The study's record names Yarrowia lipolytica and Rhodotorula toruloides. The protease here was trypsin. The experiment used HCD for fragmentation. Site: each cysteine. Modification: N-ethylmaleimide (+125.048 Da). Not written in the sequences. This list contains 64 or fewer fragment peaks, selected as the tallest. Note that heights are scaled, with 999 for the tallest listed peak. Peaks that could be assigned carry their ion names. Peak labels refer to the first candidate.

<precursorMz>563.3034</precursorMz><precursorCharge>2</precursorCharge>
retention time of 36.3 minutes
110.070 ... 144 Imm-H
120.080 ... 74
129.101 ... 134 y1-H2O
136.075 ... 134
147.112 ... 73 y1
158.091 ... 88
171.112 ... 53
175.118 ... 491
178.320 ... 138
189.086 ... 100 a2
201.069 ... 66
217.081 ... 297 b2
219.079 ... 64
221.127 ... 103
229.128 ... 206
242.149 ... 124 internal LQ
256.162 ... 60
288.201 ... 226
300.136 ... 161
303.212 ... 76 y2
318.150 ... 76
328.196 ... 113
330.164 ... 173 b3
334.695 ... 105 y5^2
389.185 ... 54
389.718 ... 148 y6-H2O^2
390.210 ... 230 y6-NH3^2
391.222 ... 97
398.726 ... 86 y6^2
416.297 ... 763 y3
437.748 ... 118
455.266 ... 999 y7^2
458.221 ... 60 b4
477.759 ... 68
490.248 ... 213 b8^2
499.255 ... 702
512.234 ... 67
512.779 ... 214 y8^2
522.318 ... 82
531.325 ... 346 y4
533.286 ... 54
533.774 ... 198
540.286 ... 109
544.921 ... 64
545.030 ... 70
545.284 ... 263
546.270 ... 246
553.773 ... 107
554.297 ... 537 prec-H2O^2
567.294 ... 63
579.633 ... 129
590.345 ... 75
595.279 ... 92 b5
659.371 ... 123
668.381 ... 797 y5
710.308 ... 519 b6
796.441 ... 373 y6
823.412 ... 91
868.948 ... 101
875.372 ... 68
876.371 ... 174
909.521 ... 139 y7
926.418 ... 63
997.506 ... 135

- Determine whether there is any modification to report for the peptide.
  No reportable modification.

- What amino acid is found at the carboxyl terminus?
  Lysine [K].

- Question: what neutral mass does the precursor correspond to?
  (m/z − 1.00728) × 2 = 1124.592 Da.

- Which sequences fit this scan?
  TDLQHDIRK, 0.99